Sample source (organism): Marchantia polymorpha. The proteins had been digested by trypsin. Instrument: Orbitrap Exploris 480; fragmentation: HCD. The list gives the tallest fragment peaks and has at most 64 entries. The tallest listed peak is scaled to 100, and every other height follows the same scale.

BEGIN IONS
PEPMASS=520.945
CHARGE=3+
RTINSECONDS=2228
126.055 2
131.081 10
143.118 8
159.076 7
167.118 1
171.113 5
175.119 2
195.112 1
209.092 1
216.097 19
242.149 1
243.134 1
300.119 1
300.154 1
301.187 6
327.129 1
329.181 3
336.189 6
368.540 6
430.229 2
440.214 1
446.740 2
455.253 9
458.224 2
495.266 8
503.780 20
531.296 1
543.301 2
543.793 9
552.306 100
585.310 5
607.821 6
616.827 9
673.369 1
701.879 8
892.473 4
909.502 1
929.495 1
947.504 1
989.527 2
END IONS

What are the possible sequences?
SAGLEPPPARPGAAGGR - 99%

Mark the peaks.
y1 at 175.119; y7 at 585.310; y10 at 909.502; y10^2+ at 455.253; y11^2+ at 503.780; y12^2+ at 552.306; y13^2+ at 616.827; y14^2+ at 673.369; y15^2+ at 701.879; b2 at 159.076; b3 at 216.097; b4 at 329.181; b5 at 458.224; y10-17 at 892.473; y10-17^2+ at 446.740; y11-17 at 989.527; y11-17^2+ at 495.266; y12-17^2+ at 543.793; y13-18^2+ at 607.821; b5-18 at 440.214; a2 at 131.081; a4 at 301.187; a5 at 430.229; internal GL-28 at 143.118; internal PP-28 at 167.118; internal GL at 171.113; internal PP at 195.112; internal AGL at 242.149; internal LE at 243.134; internal GLE at 300.154